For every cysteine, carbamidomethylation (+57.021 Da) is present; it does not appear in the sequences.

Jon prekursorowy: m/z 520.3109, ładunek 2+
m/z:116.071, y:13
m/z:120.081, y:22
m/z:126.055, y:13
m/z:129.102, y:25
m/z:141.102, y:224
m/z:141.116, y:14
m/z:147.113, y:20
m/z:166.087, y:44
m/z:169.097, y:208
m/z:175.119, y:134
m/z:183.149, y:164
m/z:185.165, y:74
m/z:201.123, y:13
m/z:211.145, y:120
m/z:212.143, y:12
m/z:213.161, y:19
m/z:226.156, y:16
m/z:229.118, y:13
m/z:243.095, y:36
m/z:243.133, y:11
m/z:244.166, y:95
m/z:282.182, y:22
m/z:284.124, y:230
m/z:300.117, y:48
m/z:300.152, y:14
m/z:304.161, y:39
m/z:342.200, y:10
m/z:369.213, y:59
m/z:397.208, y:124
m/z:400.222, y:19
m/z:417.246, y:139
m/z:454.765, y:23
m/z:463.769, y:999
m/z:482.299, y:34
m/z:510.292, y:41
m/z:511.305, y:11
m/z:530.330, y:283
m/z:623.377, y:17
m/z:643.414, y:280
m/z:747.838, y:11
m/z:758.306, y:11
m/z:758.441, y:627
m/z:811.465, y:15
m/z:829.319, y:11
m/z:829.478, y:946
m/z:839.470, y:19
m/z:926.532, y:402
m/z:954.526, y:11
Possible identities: {"LPADILLER": "99%"}
Modifications: none
Mass error: -0.1 ppm
Explained intensity: 91%
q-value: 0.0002
Protein: Carboxylic ester hydrolase (RvY_03940-1, A0A1D1UT99)
Location: 316-324
Precursor neutral mass: 1038.607 Da
Residues the ladder does not order: none
Ion assignments: 463.769 y8++ | 829.478 y7 | 758.441 y6 | 926.532 y8 | 530.330 y4 | 643.414 y5 | 284.124 int PAD | 141.102 int PA-CO | 169.097 int PA | 183.149 a2 | 417.246 y3 | 175.119 y1 | 397.208 b4 | 211.145 b2 | 369.213 a4 | 510.292 b5 | 304.161 y2 | 482.299 a5 | 454.765 y8-H2O++ | 282.182 b3 | 400.222 y3-NH3 | 623.377 b6 | 811.465 y7-H2O | 229.118 int DI | 201.123 int DI-CO | 511.305 prec-H2O++ | 243.133 int LE | 342.200 int DIL

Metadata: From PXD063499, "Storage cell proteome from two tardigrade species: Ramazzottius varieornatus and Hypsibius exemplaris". Organisms in this study: Ramazzottius varieornatus and Hypsibius exemplaris. The sample: material: storage cells; treatment: starved 48 h. Enzyme: trypsin. The fragmentation method was HCD, and the measurements were made on Orbitrap Exploris 480.